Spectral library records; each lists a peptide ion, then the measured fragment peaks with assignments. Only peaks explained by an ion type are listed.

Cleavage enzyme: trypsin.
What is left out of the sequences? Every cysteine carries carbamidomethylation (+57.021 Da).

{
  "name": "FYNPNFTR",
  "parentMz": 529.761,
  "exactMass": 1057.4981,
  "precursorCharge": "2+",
  "ions": [[634.326, 100, "y5"], [748.379, 77, "y6"], [617.315, 14, "y5-NH3"], [537.277, 11, "y4"], [423.234, 10, "y3"], [359.172, 10, "int(PNF)"], [911.426, 10, "y7"], [129.112, 8, "immonium R"], [406.210, 7, "y3-NH3"], [520.242, 6, "y4-NH3"]]
}
Estimated probability: 99%

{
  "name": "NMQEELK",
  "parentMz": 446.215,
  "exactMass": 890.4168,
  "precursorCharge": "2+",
  "ions": [[646.339, 100, "y5"], [891.429, 52, "parent"], [218.095, 42, "a2"], [628.325, 39, "y5-H2O"], [629.312, 37, "y5-NH3"], [518.290, 31, "y4"], [246.091, 24, "b2"], [777.376, 23, "y6"], [260.194, 22, "y2"], [147.113, 14, "y1"], [371.231, 14, "y3-H2O"], [500.268, 11, "y4-H2O"], [389.245, 10, "y3"], [130.088, 10, "y1-NH3"], [745.333, 8, "b6"], [104.055, 8, "immonium M"], [229.066, 7, "b2-NH3"], [260.109, 6, "int(MQ)"], [501.247, 5, "y4-NH3"]]
}
Estimated probability: 99%